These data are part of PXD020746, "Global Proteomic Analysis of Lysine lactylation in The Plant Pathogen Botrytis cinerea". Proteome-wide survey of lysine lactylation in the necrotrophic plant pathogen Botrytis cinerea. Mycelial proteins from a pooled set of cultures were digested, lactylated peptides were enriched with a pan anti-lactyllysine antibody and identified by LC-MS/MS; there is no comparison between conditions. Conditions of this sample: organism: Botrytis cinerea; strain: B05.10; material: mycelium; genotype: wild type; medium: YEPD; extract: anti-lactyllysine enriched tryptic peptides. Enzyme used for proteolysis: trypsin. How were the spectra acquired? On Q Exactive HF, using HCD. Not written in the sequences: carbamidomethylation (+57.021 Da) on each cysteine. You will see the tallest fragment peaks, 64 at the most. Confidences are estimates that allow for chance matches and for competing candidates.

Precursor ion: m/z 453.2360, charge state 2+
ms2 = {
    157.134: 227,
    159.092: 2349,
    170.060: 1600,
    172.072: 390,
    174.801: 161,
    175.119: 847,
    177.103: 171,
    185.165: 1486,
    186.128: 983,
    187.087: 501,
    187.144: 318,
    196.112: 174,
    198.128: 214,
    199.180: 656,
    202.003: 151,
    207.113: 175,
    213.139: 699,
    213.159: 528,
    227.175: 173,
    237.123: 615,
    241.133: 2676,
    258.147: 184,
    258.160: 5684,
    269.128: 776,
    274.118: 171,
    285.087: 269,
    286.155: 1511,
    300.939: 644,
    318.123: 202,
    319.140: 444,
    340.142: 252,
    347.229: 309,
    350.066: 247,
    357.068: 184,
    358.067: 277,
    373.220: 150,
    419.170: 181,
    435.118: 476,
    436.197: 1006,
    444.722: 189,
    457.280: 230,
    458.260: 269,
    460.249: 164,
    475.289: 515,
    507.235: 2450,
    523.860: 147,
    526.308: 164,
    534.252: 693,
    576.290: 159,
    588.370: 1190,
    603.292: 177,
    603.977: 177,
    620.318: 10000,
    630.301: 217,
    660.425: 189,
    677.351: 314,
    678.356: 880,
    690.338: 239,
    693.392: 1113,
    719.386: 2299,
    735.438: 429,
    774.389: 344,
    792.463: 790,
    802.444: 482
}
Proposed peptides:
#1 WVLATCR (prob. 98%)
Mods: only the fixed ones
Theoretical neutral mass: 904.4589 Da
Matched intensity: 56%
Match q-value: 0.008
Neutral mass: 904.457 Da
Order taken from the database: T5-C6
Fragment annotation: 620.32 y5; 258.16 a2; 507.24 y4; 159.09 imm(W); 719.39 y6; 286.16 b2; 185.17 int. VL-CO; 436.20 y3; 175.12 y1; 213.16 int. VL; 318.12 y2-NH3; 444.72 parent-NH3^2; 419.17 y3-NH3; 603.29 y5-NH3